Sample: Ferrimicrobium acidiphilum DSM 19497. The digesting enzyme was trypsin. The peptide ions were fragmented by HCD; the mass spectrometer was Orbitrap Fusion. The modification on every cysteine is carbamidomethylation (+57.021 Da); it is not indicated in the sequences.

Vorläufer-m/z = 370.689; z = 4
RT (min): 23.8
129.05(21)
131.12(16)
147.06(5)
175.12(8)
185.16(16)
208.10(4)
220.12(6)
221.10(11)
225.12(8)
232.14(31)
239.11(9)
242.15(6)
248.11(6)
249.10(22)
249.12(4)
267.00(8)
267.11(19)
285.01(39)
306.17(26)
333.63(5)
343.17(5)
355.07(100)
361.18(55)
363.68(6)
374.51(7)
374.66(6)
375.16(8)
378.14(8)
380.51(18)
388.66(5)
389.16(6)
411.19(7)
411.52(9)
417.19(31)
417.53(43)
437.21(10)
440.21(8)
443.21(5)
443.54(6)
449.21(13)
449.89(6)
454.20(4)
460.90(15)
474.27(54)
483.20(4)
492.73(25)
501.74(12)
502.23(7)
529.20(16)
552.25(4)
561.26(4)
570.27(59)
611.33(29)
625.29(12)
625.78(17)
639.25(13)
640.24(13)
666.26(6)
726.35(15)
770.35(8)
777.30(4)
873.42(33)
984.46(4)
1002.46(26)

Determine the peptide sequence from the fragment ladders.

With m/z 370.689 and charge 4+, the precursor has a neutral mass of 1478.727 Da.

The y ions, taken from the C-terminus, build up from water plus a proton (19.018):
y1 175.12: +156.10 = R
y2 232.14: +57.02 = G
y3 361.18: +129.04 = E
y4 474.27: +113.09 = L/I
y5 611.33: +137.06 = H
y6 726.35: +115.02 = D
y7 873.42: +147.07 = F
y8 1002.46: +129.04 = E
Difference between MH+ and the last y ion: 477.27 = an unread stretch

From these steps alone: <477.27>EFDHLEGR. Any L could be I.

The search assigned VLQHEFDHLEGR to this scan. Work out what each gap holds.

The gap of 477.27 is VLQH, calculated 477.270.
Its calculated mass is 1478.727 Da, and the precursor gives 1478.727.

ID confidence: 0.99
Assigned peaks: {"175.12": "y1", "185.16": "a2", "232.14": "y2", "239.11": "internal HE-CO", "242.15": "internal LQ", "249.10": "internal HE-H2O", "267.11": "internal HE", "306.17": "y5++", "343.17": "y3-H2O", "361.18": "y3", "363.68": "y6++", "380.51": "y9+++", "437.21": "y7++", "460.90": "y11+++", "474.27": "y4", "492.73": "y8-H2O++", "501.74": "y8++", "529.20": "internal HEFD", "561.26": "y9-H2O++", "570.27": "y9++", "611.33": "y5", "625.29": "y10-H2O++", "625.78": "y10-NH3++", "726.35": "y6", "873.42": "y7", "984.46": "y8-H2O", "1002.46": "y8"}